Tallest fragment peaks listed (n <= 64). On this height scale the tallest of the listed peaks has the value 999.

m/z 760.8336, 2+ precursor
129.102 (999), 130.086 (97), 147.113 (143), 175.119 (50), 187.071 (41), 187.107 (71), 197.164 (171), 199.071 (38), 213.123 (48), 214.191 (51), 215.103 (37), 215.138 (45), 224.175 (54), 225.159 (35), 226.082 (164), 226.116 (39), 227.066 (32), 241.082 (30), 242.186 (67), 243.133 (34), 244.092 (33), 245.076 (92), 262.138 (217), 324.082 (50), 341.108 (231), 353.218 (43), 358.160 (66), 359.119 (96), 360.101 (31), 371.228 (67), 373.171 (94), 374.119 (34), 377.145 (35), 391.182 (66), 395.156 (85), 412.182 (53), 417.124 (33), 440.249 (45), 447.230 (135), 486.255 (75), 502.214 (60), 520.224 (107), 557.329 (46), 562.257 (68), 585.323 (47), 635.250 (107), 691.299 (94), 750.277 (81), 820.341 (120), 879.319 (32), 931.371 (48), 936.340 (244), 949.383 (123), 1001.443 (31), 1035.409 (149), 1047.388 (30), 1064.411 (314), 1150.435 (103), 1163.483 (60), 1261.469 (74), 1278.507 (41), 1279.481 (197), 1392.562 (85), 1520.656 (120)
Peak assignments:
m/z 147.11: y1 +K
m/z 262.14: y2 +D
m/z 391.18: y3 +E
m/z 520.22: y4 +E
m/z 635.25: y5 +D
m/z 750.28: y6 +D
m/z 879.32: y7 +E
m/z 936.34: y8 +G
m/z 1035.41: y9 +V
m/z 1150.44: y10 +D
m/z 1279.48: y11 +E
m/z 1392.56: y12 +I
m/z 242.19: b2 +KI
m/z 371.23: b3 +E
m/z 486.26: b4 +D
m/z 585.32: b5 +V
m/z 1001.44: b9
m/z 129.10: y1-18
m/z 130.09: y1-17
m/z 373.17: y3-18
m/z 502.21: y4-18
m/z 1261.47: y11-18
m/z 224.18: b2-18
m/z 225.16: b2-17
m/z 353.22: b3-18
m/z 214.19: a2
m/z 557.33: a5
m/z 1520.66: prec
m/z 358.16: int IED
m/z 360.10: int EDD
m/z 374.12: int DEE
m/z 417.12: int GEDD
Call: KIEDVGEDDEEDK
Probability: 99%
Modified residues: none | Formula: C61H97N15O30 | Calculated mass: 1519.6526 Da | Mass error: +0.0 ppm | Backbone bonds with an ion: 12 of 12 | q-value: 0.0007 | Specificity: one end was not made by the enzyme | Order not shown by the fragments: none

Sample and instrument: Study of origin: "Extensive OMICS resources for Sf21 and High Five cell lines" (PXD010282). The study covers Spodoptera frugiperda and Trichoplusia ni. Sample conditions: strain: Sf21; material: cells; extract: tryptic peptides, high pH reversed-phase prefractionated; method: MaxQuant Andromeda peak list, HCD FTMS. Digestion enzyme: trypsin. These are deconvoluted peaks, so an ion of higher charge, the precursor included, can appear at its 1+ m/z.